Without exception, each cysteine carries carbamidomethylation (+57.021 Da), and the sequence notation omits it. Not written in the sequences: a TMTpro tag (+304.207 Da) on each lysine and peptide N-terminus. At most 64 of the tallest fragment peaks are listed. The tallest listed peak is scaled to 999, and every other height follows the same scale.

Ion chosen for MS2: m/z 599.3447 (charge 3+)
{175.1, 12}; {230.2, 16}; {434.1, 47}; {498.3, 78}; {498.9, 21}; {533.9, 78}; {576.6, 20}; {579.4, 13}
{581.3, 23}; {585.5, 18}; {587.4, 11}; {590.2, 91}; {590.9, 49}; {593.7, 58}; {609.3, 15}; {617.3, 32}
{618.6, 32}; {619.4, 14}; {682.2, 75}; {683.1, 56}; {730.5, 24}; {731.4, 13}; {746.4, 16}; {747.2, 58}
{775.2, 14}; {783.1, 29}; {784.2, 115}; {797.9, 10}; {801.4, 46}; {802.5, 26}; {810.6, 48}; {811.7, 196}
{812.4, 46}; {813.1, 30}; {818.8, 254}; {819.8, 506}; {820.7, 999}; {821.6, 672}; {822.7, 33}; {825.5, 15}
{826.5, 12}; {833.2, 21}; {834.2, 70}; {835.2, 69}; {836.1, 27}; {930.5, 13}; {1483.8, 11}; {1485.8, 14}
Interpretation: EKEALGQQER
How sure: 99%
Mods: only the fixed ones
Elemental formula: C64[13C]14H132N18[15N]4O25
Precursor mass error: +2.1 ppm
Matched intensity: 20%
From protein: Centrosomal protein of 131 kDa (CEP131, Q9UPN4)
Organism: Homo sapiens
Stretches of unproven order: G6-Q8
Ions assigned:
b3++ 498.3
b4++ 533.9
b5-H2O++ 581.3
b5++ 590.2
p-H2O+++ 593.7
y5 617.3
y9++ 682.2
y6 730.5
y6 isotope 731.4
b8++ 747.2
y7 801.4
y7 isotope 802.5
b9++ 811.7
y8 930.5

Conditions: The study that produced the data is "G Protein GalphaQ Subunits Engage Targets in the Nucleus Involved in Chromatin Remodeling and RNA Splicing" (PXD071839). Sample species: Homo sapiens. The proteins underwent trypsin digestion. Instrument used: Orbitrap Fusion. Fragmentation used: CID. Fragments were measured at unit resolution, so match them within 0.5 m/z.